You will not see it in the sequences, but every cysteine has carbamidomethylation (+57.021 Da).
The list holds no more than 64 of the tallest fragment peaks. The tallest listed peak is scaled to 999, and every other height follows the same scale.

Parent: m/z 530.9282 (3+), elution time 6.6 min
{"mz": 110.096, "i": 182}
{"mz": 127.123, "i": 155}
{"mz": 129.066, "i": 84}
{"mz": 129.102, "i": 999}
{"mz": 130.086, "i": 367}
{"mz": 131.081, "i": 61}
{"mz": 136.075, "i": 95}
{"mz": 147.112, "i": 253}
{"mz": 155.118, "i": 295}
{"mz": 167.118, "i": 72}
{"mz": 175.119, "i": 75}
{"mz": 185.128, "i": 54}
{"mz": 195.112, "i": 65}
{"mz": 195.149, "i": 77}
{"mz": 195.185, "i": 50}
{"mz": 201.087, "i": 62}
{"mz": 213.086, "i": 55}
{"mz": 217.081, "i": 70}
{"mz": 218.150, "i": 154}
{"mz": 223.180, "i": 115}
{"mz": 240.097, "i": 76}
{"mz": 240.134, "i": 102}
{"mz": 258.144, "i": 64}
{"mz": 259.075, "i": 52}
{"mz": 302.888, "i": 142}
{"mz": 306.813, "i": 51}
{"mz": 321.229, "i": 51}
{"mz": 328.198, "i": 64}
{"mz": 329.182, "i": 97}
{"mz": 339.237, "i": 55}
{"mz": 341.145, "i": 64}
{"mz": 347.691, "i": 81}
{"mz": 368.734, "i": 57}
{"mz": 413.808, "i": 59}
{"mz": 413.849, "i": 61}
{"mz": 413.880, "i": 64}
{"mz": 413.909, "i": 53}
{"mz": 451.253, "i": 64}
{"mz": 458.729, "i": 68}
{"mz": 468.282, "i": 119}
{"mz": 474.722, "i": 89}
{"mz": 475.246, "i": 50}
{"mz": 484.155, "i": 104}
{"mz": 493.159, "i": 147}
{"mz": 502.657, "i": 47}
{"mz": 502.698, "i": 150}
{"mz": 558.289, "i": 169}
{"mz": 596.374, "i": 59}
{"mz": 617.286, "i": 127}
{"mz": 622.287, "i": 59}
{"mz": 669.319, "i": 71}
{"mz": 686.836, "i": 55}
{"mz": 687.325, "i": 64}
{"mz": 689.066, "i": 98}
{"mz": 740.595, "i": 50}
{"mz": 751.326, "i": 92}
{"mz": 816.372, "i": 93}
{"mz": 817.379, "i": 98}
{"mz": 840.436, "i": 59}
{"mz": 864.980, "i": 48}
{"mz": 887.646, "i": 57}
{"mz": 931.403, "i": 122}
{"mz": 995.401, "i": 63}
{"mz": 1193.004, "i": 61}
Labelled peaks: 147.112: y1+, 218.150: y2+, 475.246: y4+, 622.287: y5+, 751.326: y6+, 995.401: y8+, 155.118: b1+, 339.237: b3+, 468.282: b4+, 596.374: b5+, 840.436: b7+, 687.325: b11++, 129.102: y1-H2O+, 130.086: y1-NH3+, 328.198: y3-H2O+, 329.182: y3-NH3+, 558.289: y5-CH4SO+, 816.372: y7-CH4SO+, 931.403: y8-CH4SO+, 321.229: b3-H2O+, 451.253: b4-NH3+, 347.691: b6-NH3++, 127.123: a1+, 817.379: y7-CH4SO+ 13C
Interpretation: (+26.02)-KLAEKDEEM(+15.99)EQAK, very likely
Monoisotopic mass: 1589.7607 Da; Error: +1.3 ppm; Matched intensity: 54%; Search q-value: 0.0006; Order not shown by the fragments: L2-A3, D6-E7, E10-Q11

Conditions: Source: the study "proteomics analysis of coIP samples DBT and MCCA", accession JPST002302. Material from Mus musculus was analysed. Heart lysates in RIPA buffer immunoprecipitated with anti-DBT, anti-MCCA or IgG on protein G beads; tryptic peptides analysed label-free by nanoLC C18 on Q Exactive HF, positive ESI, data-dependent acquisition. Sample conditions: genotype: wild type; treatment: IgG control pull-down. Protease for the digest: trypsin. Note that fragmentation was by HCD.